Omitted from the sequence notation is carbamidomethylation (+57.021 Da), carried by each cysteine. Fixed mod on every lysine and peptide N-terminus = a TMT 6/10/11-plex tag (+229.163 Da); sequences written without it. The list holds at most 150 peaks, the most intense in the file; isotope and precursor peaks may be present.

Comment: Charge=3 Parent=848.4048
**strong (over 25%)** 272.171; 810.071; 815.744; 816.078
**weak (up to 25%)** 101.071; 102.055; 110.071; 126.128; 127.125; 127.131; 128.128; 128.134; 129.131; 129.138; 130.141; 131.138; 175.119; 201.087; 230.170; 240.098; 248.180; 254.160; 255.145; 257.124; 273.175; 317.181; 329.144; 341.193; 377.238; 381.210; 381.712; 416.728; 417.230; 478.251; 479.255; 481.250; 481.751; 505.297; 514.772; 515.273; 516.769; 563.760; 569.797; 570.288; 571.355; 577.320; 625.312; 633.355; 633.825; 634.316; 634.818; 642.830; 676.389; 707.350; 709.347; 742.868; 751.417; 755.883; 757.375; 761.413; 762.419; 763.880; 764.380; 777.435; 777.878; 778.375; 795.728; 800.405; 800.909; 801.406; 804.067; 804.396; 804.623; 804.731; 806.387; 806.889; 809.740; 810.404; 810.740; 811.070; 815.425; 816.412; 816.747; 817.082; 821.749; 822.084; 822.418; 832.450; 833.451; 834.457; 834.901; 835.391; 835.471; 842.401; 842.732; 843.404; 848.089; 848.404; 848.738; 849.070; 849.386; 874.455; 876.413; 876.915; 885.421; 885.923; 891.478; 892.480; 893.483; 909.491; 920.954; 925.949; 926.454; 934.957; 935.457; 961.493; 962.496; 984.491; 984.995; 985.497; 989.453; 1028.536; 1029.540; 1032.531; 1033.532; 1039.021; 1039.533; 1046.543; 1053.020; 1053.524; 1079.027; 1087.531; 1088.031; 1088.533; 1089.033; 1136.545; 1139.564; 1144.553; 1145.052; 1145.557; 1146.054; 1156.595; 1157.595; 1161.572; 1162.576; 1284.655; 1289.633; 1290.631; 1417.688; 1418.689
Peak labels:
175.119 → y1
272.171 → y2
989.453 → y9
563.760 → y10^2
377.238 → b1
505.297 → b2
633.355 → b3
761.413 → b4
832.450 → b5
961.493 → b6
1032.531 → b7
1161.572 → b8
1289.633 → b9
1417.688 → b10
777.878 → b11^2
806.387 → b12^2
834.901 → b13^2
885.421 → b14^2
934.957 → b15^2
984.491 → b16^2
1053.020 → b17^2
254.160 → y2-H2O
255.145 → y2-NH3
341.193 → y3-H3PO4
478.251 → y4-H3PO4
577.320 → y5-H3PO4
329.144 → y5-H2O^2
676.389 → y6-H3PO4
777.435 → y7-H3PO4
834.457 → y8-H3PO4
891.478 → y9-H3PO4
1028.536 → y10-H3PO4
514.772 → y10-H3PO4^2
1156.595 → y11-H3PO4
1284.655 → y12-H3PO4
642.830 → y12-H3PO4^2
707.350 → y13-H3PO4^2
742.868 → y14-H3PO4^2
815.425 → b5-NH3
1144.553 → b8-NH3
876.413 → b14-H2O^2
925.949 → b15-H2O^2
1087.531 → b18-H3PO4^2
815.744 → parent-H3PO4^3
842.401 → parent-H2O^3
848.404 → parent^3
201.087 → internal-AE
257.124 → internal-QQ
101.071 → imm. Q
102.055 → imm. E
110.071 → imm. H
230.170 → cleaved tag
126.128 → reporter ion
127.125 → reporter ion
127.131 → reporter ion
128.128 → reporter ion
128.134 → reporter ion
129.131 → reporter ion
129.138 → reporter ion
130.141 → reporter ion
131.138 → reporter ion
273.175 → y2 13C
479.255 → y4-H3PO4 13C
515.273 → y10-H3PO4^2 13C
762.419 → b4 13C
778.375 → b11^2 13C
806.889 → b12^2 13C
816.078 → parent-H3PO4^3 13C
816.412 → parent-H3PO4^3 13C2
816.747 → parent-H3PO4^3 13C3
833.451 → b5 13C
842.732 → parent-H2O^3 13C
848.738 → parent^3 13C
849.070 → parent^3 13C2
876.915 → b14-H2O^2 13C
885.923 → b14^2 13C
892.480 → y9-H3PO4 13C
893.483 → y9-H3PO4 13C2
926.454 → b15-H2O^2 13C
935.457 → b15^2 13C
962.496 → b6 13C
984.995 → b16^2 13C
985.497 → b16^2 13C2
1029.540 → y10-H3PO4 13C
1033.532 → b7 13C
1053.524 → b17^2 13C
1088.031 → b18-H3PO4^2 13C
1088.533 → b18-H3PO4^2 13C2
1089.033 → b18-H3PO4^2 13C3
1145.557 → b8-NH3 13C
1157.595 → y11-H3PO4 13C
1162.576 → b8 13C
1290.631 → b9 13C
1418.689 → b10 13C
Sequences that fit:
* FQQQAEAEQQHGGTVVHS(+79.97)PR, 99%
PTMs: phosphorylation on S18
Molecular formula: C102[13C]4H165N33[15N]O37P
Calculated monoisotopic mass: 2542.1917 Da
Error: +0.3 ppm
Matched intensity: 77%
Cleavages seen: 19 of 19
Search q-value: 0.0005
Observed mass: 2542.193 Da

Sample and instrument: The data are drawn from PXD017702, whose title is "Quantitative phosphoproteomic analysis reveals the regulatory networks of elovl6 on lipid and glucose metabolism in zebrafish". Taxon: Danio rerio. Liver lysis in 8 M urea, trypsin digestion, TMT labelling and pooling, high-pH reverse-phase fractionation into 6 fractions, IMAC phosphopeptide enrichment; nanoLC (EASY-nLC 1000) Q Exactive Plus DDA, HCD. Protease: trypsin. Fragmentation: HCD; instrument: Q Exactive Plus.